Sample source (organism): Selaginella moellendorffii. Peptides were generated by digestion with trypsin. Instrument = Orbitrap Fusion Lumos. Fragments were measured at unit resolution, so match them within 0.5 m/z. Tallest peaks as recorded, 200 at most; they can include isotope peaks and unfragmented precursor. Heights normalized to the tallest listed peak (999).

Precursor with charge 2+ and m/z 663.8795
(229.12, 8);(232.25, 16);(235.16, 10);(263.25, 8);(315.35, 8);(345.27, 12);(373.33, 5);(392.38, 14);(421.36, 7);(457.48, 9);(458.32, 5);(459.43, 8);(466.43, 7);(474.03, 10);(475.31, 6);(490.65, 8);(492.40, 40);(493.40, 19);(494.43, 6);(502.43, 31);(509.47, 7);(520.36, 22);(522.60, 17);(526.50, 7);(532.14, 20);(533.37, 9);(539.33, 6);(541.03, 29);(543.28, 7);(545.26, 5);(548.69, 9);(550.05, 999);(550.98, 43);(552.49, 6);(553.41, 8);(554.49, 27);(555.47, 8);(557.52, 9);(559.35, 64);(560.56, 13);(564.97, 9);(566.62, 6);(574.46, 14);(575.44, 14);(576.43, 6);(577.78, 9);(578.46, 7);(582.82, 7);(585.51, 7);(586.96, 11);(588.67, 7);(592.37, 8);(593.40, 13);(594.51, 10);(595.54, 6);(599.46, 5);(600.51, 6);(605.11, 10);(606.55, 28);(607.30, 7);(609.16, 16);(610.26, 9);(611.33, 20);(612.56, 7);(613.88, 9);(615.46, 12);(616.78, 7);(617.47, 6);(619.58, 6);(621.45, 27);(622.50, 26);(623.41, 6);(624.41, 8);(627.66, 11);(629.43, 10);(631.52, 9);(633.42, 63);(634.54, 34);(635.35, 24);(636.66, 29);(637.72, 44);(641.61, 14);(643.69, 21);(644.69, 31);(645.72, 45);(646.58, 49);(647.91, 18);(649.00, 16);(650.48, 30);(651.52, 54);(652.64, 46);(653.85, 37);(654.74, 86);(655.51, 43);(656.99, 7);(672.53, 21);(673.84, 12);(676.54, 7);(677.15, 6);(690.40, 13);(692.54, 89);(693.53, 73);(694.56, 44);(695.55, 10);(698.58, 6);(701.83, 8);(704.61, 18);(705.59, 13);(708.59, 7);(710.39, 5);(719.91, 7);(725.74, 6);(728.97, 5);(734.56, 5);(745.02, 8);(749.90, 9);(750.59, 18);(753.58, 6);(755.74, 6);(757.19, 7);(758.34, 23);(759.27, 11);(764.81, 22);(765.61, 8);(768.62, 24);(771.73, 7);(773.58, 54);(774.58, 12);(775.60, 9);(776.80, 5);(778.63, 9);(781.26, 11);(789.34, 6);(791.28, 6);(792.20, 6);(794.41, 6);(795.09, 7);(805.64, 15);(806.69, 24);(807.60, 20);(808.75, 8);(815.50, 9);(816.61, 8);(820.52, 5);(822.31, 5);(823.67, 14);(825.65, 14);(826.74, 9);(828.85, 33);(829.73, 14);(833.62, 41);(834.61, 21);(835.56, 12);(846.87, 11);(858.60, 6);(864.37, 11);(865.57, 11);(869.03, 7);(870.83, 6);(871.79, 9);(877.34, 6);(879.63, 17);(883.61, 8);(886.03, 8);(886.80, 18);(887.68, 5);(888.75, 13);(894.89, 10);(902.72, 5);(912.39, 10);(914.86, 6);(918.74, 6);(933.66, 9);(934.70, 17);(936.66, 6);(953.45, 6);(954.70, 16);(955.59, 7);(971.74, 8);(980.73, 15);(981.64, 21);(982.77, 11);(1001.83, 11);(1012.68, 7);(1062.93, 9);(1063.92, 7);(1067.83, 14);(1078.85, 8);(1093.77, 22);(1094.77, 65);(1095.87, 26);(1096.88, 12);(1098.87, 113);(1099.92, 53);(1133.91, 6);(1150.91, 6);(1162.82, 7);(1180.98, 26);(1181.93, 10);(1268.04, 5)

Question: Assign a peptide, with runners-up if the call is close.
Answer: DLPDLTLGELLK
Reliability: 0.99
Lower-ranked matches: -

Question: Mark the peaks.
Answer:
- y4, 502.43
- y10++, 550.05
- b5, 554.49
- b5 iso1, 555.47
- y5, 559.35
- y11++, 606.55
- precursor-H2O++, 654.74
- y6, 672.53
- b7, 768.62
- y7, 773.58
- y7 iso1, 774.58
- y10, 1098.87
- y10 iso1, 1099.92

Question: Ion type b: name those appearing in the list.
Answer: b5 and b7.

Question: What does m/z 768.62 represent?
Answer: The signal at m/z 768.62 corresponds to b7, namely the first 7 residues (DLPDLTL), charge 1+.